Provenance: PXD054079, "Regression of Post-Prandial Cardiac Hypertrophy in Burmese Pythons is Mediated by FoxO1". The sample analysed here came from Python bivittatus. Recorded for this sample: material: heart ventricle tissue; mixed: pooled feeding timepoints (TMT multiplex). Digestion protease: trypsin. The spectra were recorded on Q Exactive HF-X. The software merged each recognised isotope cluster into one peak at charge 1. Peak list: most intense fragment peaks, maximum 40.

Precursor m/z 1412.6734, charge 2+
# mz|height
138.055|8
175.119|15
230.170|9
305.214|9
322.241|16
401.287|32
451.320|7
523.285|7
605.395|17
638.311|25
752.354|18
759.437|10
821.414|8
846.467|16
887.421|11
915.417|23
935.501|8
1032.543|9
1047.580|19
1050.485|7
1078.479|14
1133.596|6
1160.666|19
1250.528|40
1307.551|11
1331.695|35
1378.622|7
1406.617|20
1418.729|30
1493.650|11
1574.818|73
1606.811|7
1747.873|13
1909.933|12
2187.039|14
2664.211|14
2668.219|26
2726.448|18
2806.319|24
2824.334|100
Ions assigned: y1 175.119, y3 401.287, y7 759.437, y8 846.467, y9 1032.543, y10 1133.596, y12 1331.695, y13 1418.729, y15 1574.818, y18 1909.933, y20 2187.039, b1 523.285, b2 638.311, b3 752.354, b4 915.417, b5 1078.479, b7 1250.528, b8 1307.551, b9 1406.617, b10 1493.650, a4 887.421, a5 1050.485, a9 1378.622, prec 2824.334, whole tag 305.214
Peptide call: [TMTpro]-W[Dioxidation]DNYYGDGVSPTTWSGSVDILR - probable, 90%
Modified residues: a TMTpro tag on the N-terminus and dioxidation on W1; Formula: C120[13C]7H183N29[15N]2O42; Explained intensity: 72%; Taxon: Python bivittatus; Observed mass: 2823.332 Da